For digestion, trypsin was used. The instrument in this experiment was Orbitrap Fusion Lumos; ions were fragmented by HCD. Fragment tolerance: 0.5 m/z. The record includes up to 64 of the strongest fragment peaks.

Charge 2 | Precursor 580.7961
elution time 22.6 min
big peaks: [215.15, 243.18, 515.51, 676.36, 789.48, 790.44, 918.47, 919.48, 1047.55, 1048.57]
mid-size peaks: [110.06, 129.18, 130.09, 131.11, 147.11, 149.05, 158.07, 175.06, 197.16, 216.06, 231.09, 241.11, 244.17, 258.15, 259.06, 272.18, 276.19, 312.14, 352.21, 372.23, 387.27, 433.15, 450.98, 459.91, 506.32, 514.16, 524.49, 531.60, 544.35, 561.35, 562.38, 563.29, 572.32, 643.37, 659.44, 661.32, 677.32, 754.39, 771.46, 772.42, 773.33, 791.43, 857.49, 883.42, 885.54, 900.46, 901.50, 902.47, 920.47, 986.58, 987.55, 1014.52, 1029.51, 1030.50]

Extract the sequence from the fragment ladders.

At charge 2+, a precursor m/z of 580.7961 gives a neutral mass of 1159.578 Da.

y ladder from the C-terminus, baseline water + proton = 19.018:
y1 147.11: +128.09 = K/Q
y2 276.19: +129.08 = E
y4 561.35: +285.16 = a mass that would fit E + R, or V + W
y5 676.36: +115.01 = D
y6 789.48: +113.12 = L/I
y7 918.47: +128.99 = E
y8 1047.55: +129.08 = E
Last y -> MH+ (whole peptide): 113.03 = L/I

Series: b; read from: N-terminus; start: a proton (1.007):
b2 243.18: +242.17 = a mass that would fit E + L/I, or K/Q + N
b3 372.23: +129.05 = E
b? 885.54: +513.31 = an unread stretch
b? 1014.52: +128.98 = E
Subtracting water and the last b ion from MH+: 128.05 = K/Q

Sequence with mass gaps: LEELD<285.16>E(K/Q). L = Leu or Ile.

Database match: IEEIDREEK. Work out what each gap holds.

Gap 285.16 -> RE (285.144)
Calculated mass 1159.572 Da; observed 1159.578 Da.

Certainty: confident, 99%
Fragment annotation:
mz,ion
129.18,y1-H2O
147.11,y1
215.15,a2
243.18,b2
258.15,y2-H2O
272.18,y4-H2O^2
276.19,y2
372.23,b3
387.27,y3-H2O
459.91,y7^2
524.49,y8^2
544.35,y4-NH3
561.35,y4
659.44,y5-NH3
676.36,y5
677.32,y5 iso1
771.46,y6-H2O
772.42,y6-NH3
773.33,y6-NH3 iso1
789.48,y6
857.49,a7
885.54,b7
900.46,y7-H2O
901.50,y7-NH3
902.47,y7-NH3 iso1
918.47,y7
919.48,y7 iso1
1014.52,b8
1029.51,y8-H2O
1047.55,y8
1048.57,y8 iso1